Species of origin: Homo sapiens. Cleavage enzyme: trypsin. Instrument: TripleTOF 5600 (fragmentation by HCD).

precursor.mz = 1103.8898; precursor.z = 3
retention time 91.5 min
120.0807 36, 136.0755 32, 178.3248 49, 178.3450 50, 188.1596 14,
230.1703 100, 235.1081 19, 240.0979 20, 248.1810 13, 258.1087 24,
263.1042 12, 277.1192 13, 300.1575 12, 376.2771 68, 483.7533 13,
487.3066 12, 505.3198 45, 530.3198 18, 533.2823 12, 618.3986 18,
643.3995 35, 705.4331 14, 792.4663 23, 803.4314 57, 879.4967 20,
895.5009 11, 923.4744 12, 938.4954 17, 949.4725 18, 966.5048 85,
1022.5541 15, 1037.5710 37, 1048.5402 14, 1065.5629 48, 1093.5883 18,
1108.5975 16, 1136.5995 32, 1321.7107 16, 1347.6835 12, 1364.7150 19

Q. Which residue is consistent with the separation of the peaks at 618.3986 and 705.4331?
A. Gap of 87.0345 observed, consistent with residue mass 87.0320 for serine (S).

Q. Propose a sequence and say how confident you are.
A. EK[TMT6plex]LC[Carbamidomethyl]YVALDFEQEM[Oxidation]ATVASSSSLEK[TMT6plex]
Confidence in the match: confident

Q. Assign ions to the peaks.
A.
m/z 230.1703: intact tag
m/z 376.2771: y(1)
m/z 505.3198: y(2)
m/z 1037.5710: y(8)
m/z 120.0807: immonium F
m/z 136.0755: immonium Y
m/z 792.4663: y(5)
m/z 879.4967: y(6)
m/z 618.3986: y(3)
m/z 1093.5883: b(7)
m/z 1321.7107: b(9)
m/z 1022.5541: b(6)
m/z 705.4331: y(4)
m/z 487.3066: b(2)
m/z 923.4744: b(5)
m/z 300.1575: int ALD

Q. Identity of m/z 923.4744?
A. m/z 923.4744, ion b(5), the first 5 residues (EKLCY), charge 1+.

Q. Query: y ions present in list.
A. y1, y2, y3, y4, y5, y6 and y8.

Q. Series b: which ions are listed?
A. b2, b5, b6, b7 and b9.